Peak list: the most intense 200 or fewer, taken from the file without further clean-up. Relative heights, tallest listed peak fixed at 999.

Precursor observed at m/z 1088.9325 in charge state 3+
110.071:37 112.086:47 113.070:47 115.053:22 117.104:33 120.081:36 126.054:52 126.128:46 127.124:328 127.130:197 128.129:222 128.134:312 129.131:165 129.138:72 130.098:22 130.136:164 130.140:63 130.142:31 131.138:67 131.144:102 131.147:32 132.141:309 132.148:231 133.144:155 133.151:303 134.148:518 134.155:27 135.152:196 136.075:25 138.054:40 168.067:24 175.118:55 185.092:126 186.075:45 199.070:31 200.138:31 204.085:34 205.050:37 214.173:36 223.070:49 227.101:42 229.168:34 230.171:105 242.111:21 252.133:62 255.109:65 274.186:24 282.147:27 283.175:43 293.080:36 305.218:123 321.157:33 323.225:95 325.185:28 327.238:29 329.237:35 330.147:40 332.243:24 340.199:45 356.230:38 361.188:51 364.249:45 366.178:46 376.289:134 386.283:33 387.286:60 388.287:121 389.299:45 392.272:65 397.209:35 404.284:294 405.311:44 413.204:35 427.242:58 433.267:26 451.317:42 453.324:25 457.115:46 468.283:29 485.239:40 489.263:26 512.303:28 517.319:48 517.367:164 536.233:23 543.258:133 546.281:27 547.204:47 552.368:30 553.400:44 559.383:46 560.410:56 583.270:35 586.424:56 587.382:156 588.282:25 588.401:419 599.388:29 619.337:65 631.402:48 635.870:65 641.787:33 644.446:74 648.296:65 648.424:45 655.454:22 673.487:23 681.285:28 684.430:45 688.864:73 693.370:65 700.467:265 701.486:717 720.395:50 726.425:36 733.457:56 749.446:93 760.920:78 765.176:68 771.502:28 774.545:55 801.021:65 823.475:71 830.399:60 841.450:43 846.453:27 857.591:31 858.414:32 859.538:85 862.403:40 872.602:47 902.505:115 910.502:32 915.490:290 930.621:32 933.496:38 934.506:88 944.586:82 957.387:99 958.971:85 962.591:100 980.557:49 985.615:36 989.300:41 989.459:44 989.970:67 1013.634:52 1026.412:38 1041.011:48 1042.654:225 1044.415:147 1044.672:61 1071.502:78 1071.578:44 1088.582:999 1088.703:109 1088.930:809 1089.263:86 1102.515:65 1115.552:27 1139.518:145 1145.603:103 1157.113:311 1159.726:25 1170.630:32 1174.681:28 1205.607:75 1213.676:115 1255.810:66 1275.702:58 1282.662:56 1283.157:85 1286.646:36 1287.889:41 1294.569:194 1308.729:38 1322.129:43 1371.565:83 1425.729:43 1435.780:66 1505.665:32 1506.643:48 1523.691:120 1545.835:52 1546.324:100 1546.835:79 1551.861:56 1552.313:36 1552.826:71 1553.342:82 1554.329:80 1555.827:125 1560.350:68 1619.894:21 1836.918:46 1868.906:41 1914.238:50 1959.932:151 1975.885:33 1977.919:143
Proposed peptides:
  [+304.2071]-VLALPGK[+304.2071]PPFLTQLHSC[+57.0215]FQTMDR (prob. 99%)
Modifications: a TMTpro tag on the N-terminus, a TMTpro tag on K7 and carbamidomethylation on C17 | Precursor mass error: -1.6 ppm | Intensity explained: 49% | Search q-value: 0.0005 | Order not fixed by the main ion series: P5-G6, P8-L11, T12-Q13, C17-D22
Ions assigned: 1088.930 (prec(3+)), 701.486 (b4), 134.148 (tag reporter), 588.401 (b3), 127.124 (tag reporter), 128.134 (tag reporter), 132.141 (tag reporter), 133.151 (tag reporter), 404.284 (b1), 700.467 (int LPGK[+304.2071]), 132.148 (tag reporter), 1042.654 (b14(2+)), 128.129 (tag reporter), 127.130 (tag reporter), 135.152 (tag reporter), 1294.569 (y10), 129.131 (tag reporter), 130.136 (tag reporter), 517.367 (b2), 587.382 (int PGK[+304.2071]), 133.144 (tag reporter), 1959.932 (y16-18), 1044.415 (y8), 1977.919 (y16), 376.289 (a1), 1523.691 (y12), 131.144 (tag reporter), 1546.324 (b22(2+) isotope), 957.387 (y7), 1089.263 (prec(3+) isotope), 1283.157 (y19(2+) isotope), 1546.835 (b22(2+) 2nd isotope), 1205.607 (y17(2+)), 644.446 (b7(2+)), 129.138 (tag reporter), 131.138 (tag reporter), 130.140 (tag reporter), 560.410 (a3), 1282.662 (y19(2+)), 175.118 (y1), 1545.835 (b22(2+)), 1506.643 (y12-17), 112.086 (imm R-17), 126.128 (tag reporter), 684.430 (int PGK[+304.2071]P), 989.459 (y16(2+)), 1026.412 (y8-18), 110.071 (imm H), 120.081 (imm F), 131.147 (tag reporter), 1505.665 (y12-18), 130.142 (tag reporter), 134.155 (tag reporter), 673.487 (a4)

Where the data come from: organism=Homo sapiens. The sample: run type: fraction series; material: spinal cord tissue; extract: high-pH reversed-phase peptide fraction; fraction: 60. The proteins had been digested by trypsin. Which instrument and fragmentation? Orbitrap Astral and HCD.